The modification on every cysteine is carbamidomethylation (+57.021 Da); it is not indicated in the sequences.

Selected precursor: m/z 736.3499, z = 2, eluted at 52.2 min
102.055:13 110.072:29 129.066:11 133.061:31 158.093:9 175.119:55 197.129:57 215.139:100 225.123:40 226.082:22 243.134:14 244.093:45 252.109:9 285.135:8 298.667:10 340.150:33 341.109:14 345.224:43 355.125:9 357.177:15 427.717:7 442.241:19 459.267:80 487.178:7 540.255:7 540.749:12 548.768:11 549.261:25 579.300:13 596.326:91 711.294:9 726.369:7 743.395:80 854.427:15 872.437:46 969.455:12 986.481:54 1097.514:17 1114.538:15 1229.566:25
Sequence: ELDQNEFHNGIR (0.99)
Elemental formula: C62H94N20O22
Mass error: +0.1 ppm
Intensity explained: 85%
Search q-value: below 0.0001
Precursor neutral mass: 1470.685 Da
Stretches of unproven order: E1-L2, G10-I11
What each peak is: a_2+ 215.14, y_5+ 596.33, y_6+ 743.40, y_4+ 459.27, y_1+ 175.12, y_8+ 986.48, y_7+ 872.44, internal DQ 244.09, y_3+ 345.22, b_2-H2O+ 225.12, b_3-H2O+ 340.15, immonium H 110.07, y_9-NH3++ 549.26, y_10+ 1229.57, y_4-NH3+ 442.24, y_9-NH3+ 1097.51, y_9+ 1114.54, internal LDQ 357.18, y_7-H2O+ 854.43, b_2+ 243.13, a_1+ 102.06, y_5-NH3+ 579.30, y_8-NH3+ 969.46, y_9-H2O++ 548.77, b_6-H2O+ 711.29, y_1-NH3+ 158.09, internal HN 252.11, internal FH 285.14, y_7-H2O++ 427.72, y_6-NH3+ 726.37, internal DQNE 487.18

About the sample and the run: Source organism: Staphylococcus aureus. The proteins underwent trypsin digestion. MS/MS acquired on Q Exactive HF.